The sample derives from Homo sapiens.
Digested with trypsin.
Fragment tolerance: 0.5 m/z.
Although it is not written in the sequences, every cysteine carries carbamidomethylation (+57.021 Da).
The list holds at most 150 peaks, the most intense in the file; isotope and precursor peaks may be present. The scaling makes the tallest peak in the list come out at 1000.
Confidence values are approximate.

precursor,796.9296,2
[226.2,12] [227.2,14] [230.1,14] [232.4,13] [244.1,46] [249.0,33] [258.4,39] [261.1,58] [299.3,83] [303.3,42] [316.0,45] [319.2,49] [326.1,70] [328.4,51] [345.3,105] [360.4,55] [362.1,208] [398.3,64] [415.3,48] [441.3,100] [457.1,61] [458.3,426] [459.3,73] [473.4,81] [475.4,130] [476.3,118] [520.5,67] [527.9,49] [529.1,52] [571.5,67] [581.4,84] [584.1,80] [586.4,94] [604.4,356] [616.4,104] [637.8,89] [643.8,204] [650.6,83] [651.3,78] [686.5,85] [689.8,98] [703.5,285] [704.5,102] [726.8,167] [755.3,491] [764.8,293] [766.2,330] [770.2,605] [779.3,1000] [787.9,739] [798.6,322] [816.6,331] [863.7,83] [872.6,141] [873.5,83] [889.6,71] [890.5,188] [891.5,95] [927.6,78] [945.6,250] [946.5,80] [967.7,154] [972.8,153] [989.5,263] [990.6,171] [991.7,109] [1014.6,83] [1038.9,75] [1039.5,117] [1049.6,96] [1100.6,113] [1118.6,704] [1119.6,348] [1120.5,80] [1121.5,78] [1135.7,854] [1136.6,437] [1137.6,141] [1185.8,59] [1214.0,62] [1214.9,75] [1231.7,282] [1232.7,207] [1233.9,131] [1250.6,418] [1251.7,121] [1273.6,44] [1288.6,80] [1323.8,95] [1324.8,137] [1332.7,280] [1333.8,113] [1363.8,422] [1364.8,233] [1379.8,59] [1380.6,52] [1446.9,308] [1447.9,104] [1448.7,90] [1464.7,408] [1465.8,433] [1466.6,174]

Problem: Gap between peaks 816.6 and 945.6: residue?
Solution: Gap of 129.0 observed, consistent with residue mass 129.0 for glutamate (E).

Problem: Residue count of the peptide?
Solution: 13 residues long.

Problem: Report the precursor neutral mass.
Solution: (m/z − 1.00728) × 2 = 1591.845 Da.

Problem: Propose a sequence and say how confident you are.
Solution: KTLDW[Trp->Kynurenin]EIVELTNK (prob. 0.90)

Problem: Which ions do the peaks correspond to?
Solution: 261.1 [y2 +NK], 362.1 [y3 +T], 475.4 [y4 +L], 604.4 [y5 +E], 703.5 [y6 +V], 816.6 [y7 +I], 945.6 [y8 +E], 473.4 [y8++], 1135.7 [y9 +W[Trp->Kynurenin]], 1250.6 [y10 +D], 1363.8 [y11 +L], 1464.7 [y12 +T], 230.1 [b2 +KT], 458.3 [b4 +LD], 890.5 [b7 +W[Trp->Kynurenin]EI], 989.5 [b8 +V], 1118.6 [b9 +E], 1231.7 [b10 +L], 616.4 [b10++], 1332.7 [b11 +T], 1446.9 [b12 +N], 244.1 [y2-NH3], 345.3 [y3-NH3], 586.4 [y5-H2O], 686.5 [y6-NH3], 927.6 [y8-H2O], 326.1 [b3-NH3], 441.3 [b4-NH3], 1100.6 [b9-H2O], 787.9 [precursor-H2O++], 459.3 [b4 isotope], 704.5 [y6 isotope], 891.5 [b7 isotope], 946.5 [y8 isotope], 990.6 [b8 isotope], 1119.6 [b9 isotope], 1136.6 [y9 isotope], 1232.7 [b10 isotope], 1251.7 [y10 isotope], 1333.8 [b11 isotope], 1364.8 [y11 isotope], 1447.9 [b12 isotope], 1465.8 [y12 isotope]

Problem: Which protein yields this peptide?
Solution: Tight junction-associated protein 1 (TJAP1, Q5JTD0), residues 138 to 150.